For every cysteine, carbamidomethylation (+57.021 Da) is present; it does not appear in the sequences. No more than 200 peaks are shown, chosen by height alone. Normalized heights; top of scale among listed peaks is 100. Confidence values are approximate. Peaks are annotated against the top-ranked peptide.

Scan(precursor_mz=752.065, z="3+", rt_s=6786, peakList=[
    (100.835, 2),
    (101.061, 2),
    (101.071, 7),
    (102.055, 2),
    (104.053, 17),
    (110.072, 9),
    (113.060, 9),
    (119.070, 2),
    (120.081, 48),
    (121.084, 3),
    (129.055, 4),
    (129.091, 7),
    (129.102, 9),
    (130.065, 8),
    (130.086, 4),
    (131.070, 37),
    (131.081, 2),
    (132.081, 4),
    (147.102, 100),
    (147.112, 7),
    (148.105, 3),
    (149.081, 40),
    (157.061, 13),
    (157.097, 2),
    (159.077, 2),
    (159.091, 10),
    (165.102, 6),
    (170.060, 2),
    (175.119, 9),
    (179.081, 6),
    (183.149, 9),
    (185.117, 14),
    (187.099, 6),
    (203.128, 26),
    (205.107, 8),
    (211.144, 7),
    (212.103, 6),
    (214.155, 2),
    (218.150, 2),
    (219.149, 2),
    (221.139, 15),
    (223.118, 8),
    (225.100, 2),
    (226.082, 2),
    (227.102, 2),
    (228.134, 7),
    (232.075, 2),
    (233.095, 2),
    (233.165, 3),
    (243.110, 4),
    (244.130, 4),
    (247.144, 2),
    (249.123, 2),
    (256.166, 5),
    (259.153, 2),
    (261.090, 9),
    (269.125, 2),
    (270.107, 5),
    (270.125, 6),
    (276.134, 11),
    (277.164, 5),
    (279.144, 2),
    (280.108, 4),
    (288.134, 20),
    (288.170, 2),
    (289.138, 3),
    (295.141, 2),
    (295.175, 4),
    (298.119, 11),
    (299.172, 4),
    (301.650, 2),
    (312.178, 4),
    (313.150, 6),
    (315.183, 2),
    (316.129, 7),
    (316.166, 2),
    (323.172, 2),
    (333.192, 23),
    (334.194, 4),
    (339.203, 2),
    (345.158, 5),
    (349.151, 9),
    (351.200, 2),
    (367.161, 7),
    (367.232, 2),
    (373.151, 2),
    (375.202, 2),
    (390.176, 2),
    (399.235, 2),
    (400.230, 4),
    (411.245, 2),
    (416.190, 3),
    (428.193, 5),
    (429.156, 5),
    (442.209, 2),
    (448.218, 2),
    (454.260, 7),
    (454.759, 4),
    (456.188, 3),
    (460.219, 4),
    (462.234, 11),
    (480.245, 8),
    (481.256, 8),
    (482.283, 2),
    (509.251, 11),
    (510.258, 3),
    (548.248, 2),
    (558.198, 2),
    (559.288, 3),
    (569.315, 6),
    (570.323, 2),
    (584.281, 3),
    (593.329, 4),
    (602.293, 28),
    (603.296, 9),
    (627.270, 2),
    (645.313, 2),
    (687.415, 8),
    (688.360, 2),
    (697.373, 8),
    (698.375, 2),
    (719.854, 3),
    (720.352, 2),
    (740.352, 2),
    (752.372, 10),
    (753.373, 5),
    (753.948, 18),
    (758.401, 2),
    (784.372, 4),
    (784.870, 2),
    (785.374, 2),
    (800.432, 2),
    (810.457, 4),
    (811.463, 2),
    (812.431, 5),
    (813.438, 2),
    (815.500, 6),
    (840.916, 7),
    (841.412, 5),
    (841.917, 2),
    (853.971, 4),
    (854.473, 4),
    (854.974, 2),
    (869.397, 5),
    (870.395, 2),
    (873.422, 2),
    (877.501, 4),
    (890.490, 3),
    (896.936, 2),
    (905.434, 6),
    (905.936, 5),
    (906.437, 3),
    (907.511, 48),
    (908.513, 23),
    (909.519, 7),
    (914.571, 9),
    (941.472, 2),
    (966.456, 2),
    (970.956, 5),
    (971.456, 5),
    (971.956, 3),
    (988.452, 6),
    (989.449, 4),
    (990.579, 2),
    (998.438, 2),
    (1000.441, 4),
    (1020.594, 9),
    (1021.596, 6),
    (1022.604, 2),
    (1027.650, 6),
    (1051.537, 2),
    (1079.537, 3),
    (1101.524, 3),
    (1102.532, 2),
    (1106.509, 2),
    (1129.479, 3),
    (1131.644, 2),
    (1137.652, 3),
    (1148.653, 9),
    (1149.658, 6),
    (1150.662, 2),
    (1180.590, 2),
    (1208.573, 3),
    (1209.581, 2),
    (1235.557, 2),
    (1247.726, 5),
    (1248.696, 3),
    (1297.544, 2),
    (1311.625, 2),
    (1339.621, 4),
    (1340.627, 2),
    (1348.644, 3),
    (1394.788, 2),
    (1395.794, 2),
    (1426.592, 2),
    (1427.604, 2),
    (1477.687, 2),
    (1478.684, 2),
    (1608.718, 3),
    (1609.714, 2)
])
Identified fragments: immonium Q = 101.071 | immonium H = 110.072 | immonium F = 120.081 | immonium F M+1 = 121.084 | a2 = 131.081 | b2 = 159.077 | y1 = 175.119 | b3-18 = 288.134 | b3-18 M+1 = 289.138 | internal-PNT-18 = 295.141 | y2 = 312.178 | internal-PNT = 313.150 | internal-QLP = 339.203 | internal-FVQ = 375.202 | internal-FQN = 390.176 | y3 = 411.245 | b4-18 = 416.190 | y8^2 = 454.260 | y8^2 M+1 = 454.759 | internal-PNTF = 460.219 | internal-NTFV = 462.234 | y4 = 482.283 | b5 = 548.248 | internal-PNTFV = 559.288 | y5 = 569.315 | y5 M+1 = 570.323 | y6 = 697.373 | y6 M+1 = 698.375 | y7 = 810.457 | y7 M+1 = 811.463 | y15^2 = 853.971 | y15^2 M+1 = 854.473 | y15^2 M+2 = 854.974 | y8-17 = 890.490 | y8 = 907.511 | y8 M+1 = 908.513 | y8 M+2 = 909.519 | y9 = 1020.594 | y9 M+1 = 1021.596 | y9 M+2 = 1022.604 | y10 = 1148.653 | y10 M+1 = 1149.658 | y10 M+2 = 1150.662 | y11 = 1247.726 | y12 = 1394.788 | y12 M+1 = 1395.794
ID: GTFQNPNTFVQLPLQSAVHR
Estimated probability: 99%
Elemental formula: C101H156N30O29 | Calculated monoisotopic mass: 2253.1654 Da | Bonds covered: 14 of 19 | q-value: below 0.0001 | Protein: ABC transporter domain-containing protein (CHLRE_14g613950v5, A0A2K3CXF3) | Protein's organism: Chlamydomonas reinhardtii | Order not shown by the fragments: G1-T2, F3-N5, P6-T8

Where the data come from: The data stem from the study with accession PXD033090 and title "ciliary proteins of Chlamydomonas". Biological source: Chlamydomonas reinhardtii. Cilia isolated by pH shock deciliation and sucrose gradient; RIPA lysis, acetone precipitation, reduction/alkylation, trypsin digestion in SDC; nano-LC C18 (EASY-nLC1200) on Q Exactive HF-X, DDA top 20 HCD; label-free quantification. The sample: strain: 21gr (CC-1690, mt+); genotype: wild type; material: cilia. Protein digestion was performed with trypsin. Fragment ions were generated by HCD.